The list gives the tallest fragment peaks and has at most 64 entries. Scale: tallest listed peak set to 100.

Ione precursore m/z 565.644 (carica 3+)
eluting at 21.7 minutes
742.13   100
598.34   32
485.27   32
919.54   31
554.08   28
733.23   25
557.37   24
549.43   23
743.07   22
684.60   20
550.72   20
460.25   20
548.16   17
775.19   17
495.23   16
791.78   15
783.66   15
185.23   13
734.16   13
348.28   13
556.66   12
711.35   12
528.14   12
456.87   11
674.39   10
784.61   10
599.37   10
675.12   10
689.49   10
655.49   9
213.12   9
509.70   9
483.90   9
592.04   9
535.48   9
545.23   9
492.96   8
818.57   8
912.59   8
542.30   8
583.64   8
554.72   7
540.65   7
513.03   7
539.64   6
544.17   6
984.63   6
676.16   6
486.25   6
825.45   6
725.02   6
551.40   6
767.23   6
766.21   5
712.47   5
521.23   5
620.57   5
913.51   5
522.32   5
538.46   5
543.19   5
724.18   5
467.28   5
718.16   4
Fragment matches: 742.13 [y13 2+] | 598.34 [y5] | 485.27 [y4] | 549.43 [b10 2+] | 684.60 [y12 2+] | 775.19 [b14 2+] | 495.23 [b4-H2O or y13 3+] | 791.78 [y14 2+] | 783.66 [b7] | 185.23 [a2] | 348.28 [y3] | 556.66 [y10 2+] | 711.35 [y6] | 528.14 [y14 3+] | 456.87 [y8 2+ or y12 3+] | 674.39 [b12 2+] | 599.37 [y5 iso1] | 655.49 [b6] | 213.12 [b2] | 483.90 [b9-H2O 2+] | 592.04 [y11 2+] | 492.96 [b9 2+] | 912.59 [y8] | 984.63 [b9] | 486.25 [y4 iso1] | 825.45 [y7] | 712.47 [y6 iso1] | 913.51 [y8 iso1] | 467.28 [y4-H2O] | 718.16 [b13 2+]
Interpretation: LVDK(+57.02)AAQSNLIHSNK (prob. 0.80); LVD(+57.02)KAAQSNLIHSNK (prob. 0.10)
Protein's organism: Staphylococcus aureus
Observed mass: 1693.910 Da

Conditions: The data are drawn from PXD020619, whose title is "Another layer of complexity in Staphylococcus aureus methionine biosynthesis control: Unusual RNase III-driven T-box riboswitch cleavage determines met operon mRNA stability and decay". Source species: Staphylococcus aureus subsp. aureus str. Newman. Conditions of this sample: strain: Newman; material: cells; medium: chemically defined medium without methionine; treatment: methionine addition after methionine deprivation; dose: 10 mM methionine; time: 240 min after methionine addition; method: Orbitrap Elite, label-free. The proteins had been digested by trypsin. Fragmentation was done with CID. The fragment scans are low resolution (about ±0.5 m/z).